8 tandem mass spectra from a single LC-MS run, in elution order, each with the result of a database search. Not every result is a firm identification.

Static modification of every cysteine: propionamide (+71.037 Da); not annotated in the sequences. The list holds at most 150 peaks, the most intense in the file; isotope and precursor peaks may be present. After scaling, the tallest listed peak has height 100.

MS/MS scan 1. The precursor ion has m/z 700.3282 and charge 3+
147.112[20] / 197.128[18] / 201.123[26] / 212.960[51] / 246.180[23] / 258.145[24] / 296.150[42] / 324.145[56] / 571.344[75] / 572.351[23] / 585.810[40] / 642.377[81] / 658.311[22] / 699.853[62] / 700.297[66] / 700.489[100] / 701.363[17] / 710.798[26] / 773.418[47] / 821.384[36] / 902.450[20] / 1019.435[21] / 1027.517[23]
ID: KTANDAGYFDNEMAPVEVK, probability 90%
Share of listed intensity explained: 40%; Protein: 3-ketoacyl-CoA thiolase, mitochondrial (ACAA2, Q3T0R7); Species: Bos taurus; Peptide ends: one end was not made by the enzyme; Residues the ladder does not order: K1-G7, F9-N11, P15-E17
Fragment matches: 147.112 is y1; 246.180 is y2; 571.344 is y5; 642.377 is y6; 773.418 is y7; 902.450 is y8; 658.311 is b7; 821.384 is b8; 197.128 is internal-PV; 572.351 is y5 13C

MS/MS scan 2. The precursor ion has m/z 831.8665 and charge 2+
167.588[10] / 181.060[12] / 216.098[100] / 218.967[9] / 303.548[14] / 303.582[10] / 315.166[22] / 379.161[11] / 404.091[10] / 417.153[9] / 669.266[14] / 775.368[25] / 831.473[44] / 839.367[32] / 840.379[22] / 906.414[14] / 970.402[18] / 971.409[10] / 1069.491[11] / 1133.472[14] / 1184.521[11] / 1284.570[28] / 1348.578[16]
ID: SQVTNYMGIEW[+31.9898]M[+15.9949]R, probability 85%
Share of listed intensity explained: 65%; Residues the ladder does not order: S1-Q2, T4-N5, G8-I9, E10-R13
Fragment matches: 669.266 is y4; 839.367 is y6; 970.402 is y7; 1133.472 is y8; 1348.578 is y10; 216.098 is b2; 315.166 is b3; 775.368 is y6-CH4SO; 906.414 is y7-CH4SO; 1284.570 is y10-CH4SO; 379.161 is internal-TNY; 971.409 is y7 13C

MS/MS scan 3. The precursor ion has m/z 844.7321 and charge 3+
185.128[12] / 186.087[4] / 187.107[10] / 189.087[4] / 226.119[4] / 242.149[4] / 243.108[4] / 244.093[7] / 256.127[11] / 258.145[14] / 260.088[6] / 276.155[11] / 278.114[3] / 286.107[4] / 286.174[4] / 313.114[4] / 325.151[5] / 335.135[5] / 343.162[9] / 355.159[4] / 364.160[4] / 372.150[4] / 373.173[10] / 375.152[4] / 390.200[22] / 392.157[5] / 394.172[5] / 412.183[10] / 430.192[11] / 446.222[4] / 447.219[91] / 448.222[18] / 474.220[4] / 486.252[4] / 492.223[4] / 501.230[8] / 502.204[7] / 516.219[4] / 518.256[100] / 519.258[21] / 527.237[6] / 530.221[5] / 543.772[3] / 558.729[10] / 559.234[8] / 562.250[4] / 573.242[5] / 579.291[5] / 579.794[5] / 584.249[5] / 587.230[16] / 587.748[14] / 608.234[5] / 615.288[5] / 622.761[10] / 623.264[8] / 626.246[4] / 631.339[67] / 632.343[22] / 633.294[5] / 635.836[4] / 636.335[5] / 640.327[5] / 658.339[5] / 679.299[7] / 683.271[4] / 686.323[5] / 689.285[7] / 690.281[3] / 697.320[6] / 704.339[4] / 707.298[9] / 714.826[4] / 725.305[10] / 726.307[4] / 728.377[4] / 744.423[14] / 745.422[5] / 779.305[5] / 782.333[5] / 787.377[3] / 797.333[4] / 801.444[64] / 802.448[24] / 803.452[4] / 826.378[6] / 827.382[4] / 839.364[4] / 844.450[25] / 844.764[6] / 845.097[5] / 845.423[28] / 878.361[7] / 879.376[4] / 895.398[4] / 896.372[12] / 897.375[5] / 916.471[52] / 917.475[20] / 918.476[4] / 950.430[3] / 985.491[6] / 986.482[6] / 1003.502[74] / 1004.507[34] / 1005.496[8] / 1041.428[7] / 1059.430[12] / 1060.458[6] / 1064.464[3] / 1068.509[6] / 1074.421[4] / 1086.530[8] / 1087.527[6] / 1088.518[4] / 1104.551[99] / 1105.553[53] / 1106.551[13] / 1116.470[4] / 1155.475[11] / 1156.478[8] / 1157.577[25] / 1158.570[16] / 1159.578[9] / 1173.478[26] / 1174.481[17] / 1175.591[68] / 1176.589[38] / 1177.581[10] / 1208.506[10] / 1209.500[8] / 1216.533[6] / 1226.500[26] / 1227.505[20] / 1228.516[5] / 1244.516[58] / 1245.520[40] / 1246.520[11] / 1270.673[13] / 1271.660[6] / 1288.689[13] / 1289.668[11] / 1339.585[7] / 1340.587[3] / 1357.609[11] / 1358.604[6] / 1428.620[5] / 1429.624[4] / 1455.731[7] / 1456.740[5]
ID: VSSSSGGYGGGYGGALATSDGLLAGNEK, probability 99%
Share of listed intensity explained: 77%; Protein: Keratin, type I cytoskeletal 19 (KRT19, P08728); Species: Bos taurus; Peptide ends: one end was not made by the enzyme; Residues the ladder does not order: V1-S2, S3-G7, E27-K28
Fragment matches: 276.155 is y2; 390.200 is y3; 447.219 is y4; 518.256 is y5; 631.339 is y6; 744.423 is y7; 801.444 is y8; 916.471 is y9; 1003.502 is y10; 1104.551 is y11; 1175.591 is y12; 187.107 is b2; 562.250 is b7; 725.305 is b8; 782.333 is b9; 896.372 is b11; 1059.430 is b12; 1116.470 is b13; 1173.478 is b14; 1244.516 is b15; 1357.609 is b16; 258.145 is y2-H2O; 373.173 is y3-NH3; 501.230 is y5-NH3; 985.491 is y10-H2O; 543.772 is y11-H2O^2+; 1157.577 is y12-H2O; 579.291 is y12-H2O^2+; 1270.673 is y13-H2O; 635.836 is y13-H2O^2+; 1455.731 is y16-H2O; 728.377 is y16-H2O^2+; 256.127 is b3-H2O; 343.162 is b4-H2O; 430.192 is b5-H2O; 707.298 is b8-H2O; 878.361 is b11-H2O; 1041.428 is b12-H2O; 1155.475 is b14-H2O; 1226.500 is b15-H2O; 1339.585 is b16-H2O; 185.128 is internal-AL; 186.087 is internal-GGA; 189.087 is internal-TS; 242.149 is internal-GAL; 243.108 is internal-AGN; 244.093 is internal-NE; 260.088 is internal-SDG; 278.114 is internal-GGY; 286.174 is internal-LAT; 335.135 is internal-GGYG; 372.150 is internal-AGNE; 375.152 is internal-ATSD; 448.222 is y4 13C; 519.258 is y5 13C; 579.794 is y12-H2O^2+ 13C; 632.343 is y6 13C; 636.335 is y13-H2O^2+ 13C; 726.307 is b8 13C; 745.422 is y7 13C; 802.448 is y8 13C; 803.452 is y8 13C2; 897.375 is b11 13C; 917.475 is y9 13C; 918.476 is y9 13C2; 1004.507 is y10 13C; 1105.553 is y11 13C; 1106.551 is y11 13C2; 1156.478 is b14-H2O 13C; 1158.570 is y12-H2O 13C; 1159.578 is y12-H2O 13C2; 1174.481 is b14 13C; 1176.589 is y12 13C; 1227.505 is b15-H2O 13C; 1228.516 is b15-H2O 13C2; 1245.520 is b15 13C; 1246.520 is b15 13C2; 1340.587 is b16-H2O 13C; 1358.604 is b16 13C; 1456.740 is y16-H2O 13C

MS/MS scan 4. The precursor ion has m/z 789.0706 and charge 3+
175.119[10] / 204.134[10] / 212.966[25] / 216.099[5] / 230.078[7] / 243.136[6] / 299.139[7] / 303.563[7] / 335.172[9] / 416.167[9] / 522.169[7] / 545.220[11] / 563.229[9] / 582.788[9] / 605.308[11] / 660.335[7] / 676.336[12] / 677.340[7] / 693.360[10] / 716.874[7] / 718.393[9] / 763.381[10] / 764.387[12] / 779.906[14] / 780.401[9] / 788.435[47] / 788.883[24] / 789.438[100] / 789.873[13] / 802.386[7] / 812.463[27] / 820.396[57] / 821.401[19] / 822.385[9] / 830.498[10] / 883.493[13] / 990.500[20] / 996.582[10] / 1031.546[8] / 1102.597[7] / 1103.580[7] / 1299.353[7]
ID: GPLPGPAAGLEAASGQGLGSAAAQMGK as its M+1 isotope, probability 90%
Share of listed intensity explained: 33%; Protein: Pleckstrin homology and RhoGEF domain containing G3 (PLEKHG3, A0A3Q1LML1); Species: Bos taurus; Residues the ladder does not order: G1-G9, L10-A12, S14-Q16, G17-L18, A22-Q24, G26-K27
Fragment matches: 204.134 is y2; 335.172 is y3; 605.308 is y6; 676.336 is y7; 763.381 is y8; 820.396 is y9; 990.500 is y11; 718.393 is b9; 1031.546 is b12; 1102.597 is b13; 802.386 is y9-H2O; 216.099 is internal-ASG; 677.340 is y7 13C; 764.387 is y8 13C; 821.401 is y9 13C

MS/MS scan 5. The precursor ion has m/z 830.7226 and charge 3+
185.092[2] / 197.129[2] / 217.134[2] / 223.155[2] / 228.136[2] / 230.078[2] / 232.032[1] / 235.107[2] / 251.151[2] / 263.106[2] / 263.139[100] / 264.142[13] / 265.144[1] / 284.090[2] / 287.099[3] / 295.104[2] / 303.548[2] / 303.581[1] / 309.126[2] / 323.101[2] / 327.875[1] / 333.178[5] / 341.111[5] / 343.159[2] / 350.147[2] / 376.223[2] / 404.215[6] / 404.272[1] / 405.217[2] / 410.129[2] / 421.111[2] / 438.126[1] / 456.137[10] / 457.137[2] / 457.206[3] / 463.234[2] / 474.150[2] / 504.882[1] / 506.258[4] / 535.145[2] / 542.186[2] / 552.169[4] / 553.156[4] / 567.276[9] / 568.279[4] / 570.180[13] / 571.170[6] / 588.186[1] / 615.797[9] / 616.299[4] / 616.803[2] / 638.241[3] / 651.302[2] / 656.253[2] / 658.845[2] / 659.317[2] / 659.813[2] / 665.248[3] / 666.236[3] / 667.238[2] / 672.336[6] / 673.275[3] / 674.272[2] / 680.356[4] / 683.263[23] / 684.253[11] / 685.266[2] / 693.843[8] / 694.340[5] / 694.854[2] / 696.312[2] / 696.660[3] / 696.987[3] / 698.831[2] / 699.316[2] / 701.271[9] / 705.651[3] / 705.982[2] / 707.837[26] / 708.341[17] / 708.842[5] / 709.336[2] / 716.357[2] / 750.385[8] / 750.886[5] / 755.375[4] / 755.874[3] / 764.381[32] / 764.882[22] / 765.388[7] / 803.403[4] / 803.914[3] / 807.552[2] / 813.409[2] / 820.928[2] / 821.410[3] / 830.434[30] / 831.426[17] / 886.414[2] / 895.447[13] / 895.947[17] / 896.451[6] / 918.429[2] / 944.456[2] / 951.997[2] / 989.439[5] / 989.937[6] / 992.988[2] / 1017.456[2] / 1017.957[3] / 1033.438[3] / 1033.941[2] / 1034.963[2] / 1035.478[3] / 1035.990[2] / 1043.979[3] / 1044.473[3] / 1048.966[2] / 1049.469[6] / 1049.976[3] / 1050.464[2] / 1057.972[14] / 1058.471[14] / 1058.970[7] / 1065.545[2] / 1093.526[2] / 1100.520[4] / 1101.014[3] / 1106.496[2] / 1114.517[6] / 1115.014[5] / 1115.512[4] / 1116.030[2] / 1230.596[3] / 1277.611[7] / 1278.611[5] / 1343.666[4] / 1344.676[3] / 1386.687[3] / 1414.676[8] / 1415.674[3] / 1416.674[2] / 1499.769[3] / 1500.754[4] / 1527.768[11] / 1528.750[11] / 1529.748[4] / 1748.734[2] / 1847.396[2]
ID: ACCVPTELSAISM[+15.9949]LYLDENEK as its M+3 isotope, probability 40%; else ENGGDNLPSPTGSGDRPLPDHIPF as its M+1 isotope, probability 20%
Fragment matches for the leading candidate: 1528.750 is y13; 821.410 is y14^2+; 1230.596 is b11; 309.126 is y5-NH3^2+; 1529.748 is y13 13C

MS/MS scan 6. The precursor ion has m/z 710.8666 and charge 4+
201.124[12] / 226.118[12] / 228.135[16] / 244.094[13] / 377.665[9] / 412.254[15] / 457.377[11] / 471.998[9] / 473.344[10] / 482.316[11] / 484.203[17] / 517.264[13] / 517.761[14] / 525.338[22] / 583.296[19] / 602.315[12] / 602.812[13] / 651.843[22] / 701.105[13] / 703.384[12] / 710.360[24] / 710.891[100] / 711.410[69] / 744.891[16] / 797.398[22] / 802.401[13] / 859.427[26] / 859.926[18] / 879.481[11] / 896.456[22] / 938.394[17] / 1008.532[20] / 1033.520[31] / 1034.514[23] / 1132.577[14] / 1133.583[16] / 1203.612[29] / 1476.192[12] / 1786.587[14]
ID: LAVQLPAGEELNDWVAVHVVDFFNR as its M+2 isotope, probability 70%; else LAVQLPAGEELN[+0.9840]DWVAVHVVDFFNR as its M+1 isotope, probability 30%
Protein: MOB kinase activator 3A (MOB3A, Q58D63); Species: Bos taurus
Fragment matches for the leading candidate: 583.296 is y4; 797.398 is y6; 896.456 is y7; 1033.520 is y8; 517.264 is y8^2+; 1132.577 is y9; 1203.612 is y10; 602.315 is y10^2+; 651.843 is y11^2+; 744.891 is y12^2+; 802.401 is y13^2+; 859.427 is y14^2+; 412.254 is b4; 525.338 is b5; 879.481 is b9; 1008.532 is b10; 226.118 is internal-PAG; 228.135 is internal-VQ; 484.203 is internal-PAGEE; 517.761 is y8^2+ 13C; 602.812 is y10^2+ 13C; 859.926 is y14^2+ 13C; 1034.514 is y8 13C; 1133.583 is y9 13C

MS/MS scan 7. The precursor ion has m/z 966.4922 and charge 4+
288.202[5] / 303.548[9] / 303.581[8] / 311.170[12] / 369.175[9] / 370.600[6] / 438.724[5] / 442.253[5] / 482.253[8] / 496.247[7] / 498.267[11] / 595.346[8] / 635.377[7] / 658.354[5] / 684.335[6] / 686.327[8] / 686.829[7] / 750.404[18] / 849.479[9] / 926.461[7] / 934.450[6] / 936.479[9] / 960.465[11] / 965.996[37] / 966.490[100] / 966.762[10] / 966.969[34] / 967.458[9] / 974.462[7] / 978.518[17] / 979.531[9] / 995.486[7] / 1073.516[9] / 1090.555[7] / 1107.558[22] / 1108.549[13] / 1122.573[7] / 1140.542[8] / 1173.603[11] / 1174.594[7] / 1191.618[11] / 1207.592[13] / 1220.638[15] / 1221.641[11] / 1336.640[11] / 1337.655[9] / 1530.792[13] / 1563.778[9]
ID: ALQHM[+15.9949]PPLSLSPGSTDFSTFLSPNVLEEVDSFLIR as its M+2 isotope, probability 80%
Fragment matches: 288.202 is y2; 635.377 is y5; 750.404 is y6; 849.479 is y7; 978.518 is y8; 1107.558 is y9; 1220.638 is y10; 1530.792 is y13; 496.247 is b9^2+; 1191.618 is b11; 1122.573 is b21^2+; 1090.555 is y9-NH3; 974.462 is b9-NH3; 1173.603 is b11-H2O; 311.170 is internal-PNV; 1221.641 is y10 13C

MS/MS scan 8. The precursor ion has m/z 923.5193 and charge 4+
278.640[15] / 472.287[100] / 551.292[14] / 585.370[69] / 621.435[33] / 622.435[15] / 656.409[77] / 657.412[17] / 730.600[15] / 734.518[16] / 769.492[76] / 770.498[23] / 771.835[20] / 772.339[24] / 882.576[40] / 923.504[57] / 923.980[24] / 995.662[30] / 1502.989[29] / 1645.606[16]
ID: LTHTSTM[+15.9949]DAQEVETIWTILPAIILILIALPSLR as its M+2 isotope, probability 45%; else LTHTSTMDAQEVETIW[+15.9949]TILPAIILILIALPSLR as its M+2 isotope, probability 5%
Fragment matches for the leading candidate: 472.287 is y4; 585.370 is y5; 656.409 is y6; 769.492 is y7; 882.576 is y8; 995.662 is y9; 1502.989 is y14; 771.835 is b14-H2O^2+; 772.339 is b14-NH3^2+; 621.435 is internal-PAIILI; 622.435 is internal-PAIILI 13C; 657.412 is y6 13C; 770.498 is y7 13C

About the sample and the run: The sample was taken from Bos taurus. The sample: strain: German Holstein; material: kidney cortex and medulla; medium: total mixed ration, 15% crude protein. Peptides were generated by digestion with trypsin. Instrument | Q Exactive HF.